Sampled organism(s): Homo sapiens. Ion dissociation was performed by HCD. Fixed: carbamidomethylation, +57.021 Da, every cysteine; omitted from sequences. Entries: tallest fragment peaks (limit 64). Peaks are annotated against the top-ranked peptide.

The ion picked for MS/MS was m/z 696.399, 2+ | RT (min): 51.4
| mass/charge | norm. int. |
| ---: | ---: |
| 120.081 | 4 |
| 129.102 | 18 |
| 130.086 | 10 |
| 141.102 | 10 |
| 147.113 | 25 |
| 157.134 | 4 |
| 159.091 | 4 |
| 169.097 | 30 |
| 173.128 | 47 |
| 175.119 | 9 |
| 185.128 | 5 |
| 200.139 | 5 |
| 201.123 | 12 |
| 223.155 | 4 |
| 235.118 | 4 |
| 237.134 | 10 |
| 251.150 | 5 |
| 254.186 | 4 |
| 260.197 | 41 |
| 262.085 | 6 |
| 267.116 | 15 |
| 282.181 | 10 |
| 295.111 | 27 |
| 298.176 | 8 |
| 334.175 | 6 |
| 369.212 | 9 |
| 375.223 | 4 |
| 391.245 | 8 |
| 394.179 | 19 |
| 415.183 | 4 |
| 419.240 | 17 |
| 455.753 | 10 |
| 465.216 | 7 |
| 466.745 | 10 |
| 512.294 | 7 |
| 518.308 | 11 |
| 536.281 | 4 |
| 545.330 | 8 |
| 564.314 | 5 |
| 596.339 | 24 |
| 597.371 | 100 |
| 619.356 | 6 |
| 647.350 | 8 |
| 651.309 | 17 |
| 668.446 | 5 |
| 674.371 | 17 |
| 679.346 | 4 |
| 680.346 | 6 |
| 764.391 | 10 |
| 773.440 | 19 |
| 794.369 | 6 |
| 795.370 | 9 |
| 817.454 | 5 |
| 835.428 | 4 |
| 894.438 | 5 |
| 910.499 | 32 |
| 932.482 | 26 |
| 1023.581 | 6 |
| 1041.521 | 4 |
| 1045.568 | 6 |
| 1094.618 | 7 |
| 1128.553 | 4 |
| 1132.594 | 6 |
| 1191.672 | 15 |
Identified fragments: y1-H2O+ (129.102), y1-NH3+ (130.086), y1+ (147.113), a2+ (173.128), b2+ (201.123), y2+ (260.197), int. LPA (282.181), b3+ (298.176), b4+ (369.212), y3+ (375.223), int. EGLD (415.183), int. PAIH (419.240), y8++ (455.753), y9++ (512.294), int. PAIHV (518.308), y5+ (545.330), y11++ (596.339), b6+ (619.356), int. PAIHVE (647.350), y6+ (674.371), y7+ (773.440), y8+ (910.499), y9+ (1023.581), y10+ (1094.618), b11+ (1132.594), y11+ (1191.672)
Plausible peptides:
1. SLPAIHVEGLDIK (confidence 99%)
Elemental formula: C63H106N16O19
Share of listed intensity explained: 48%
Bond coverage: 10 of 12
Measured neutral mass: 1390.783 Da
Order not fixed by the main ion series: S1-L2, G9-L10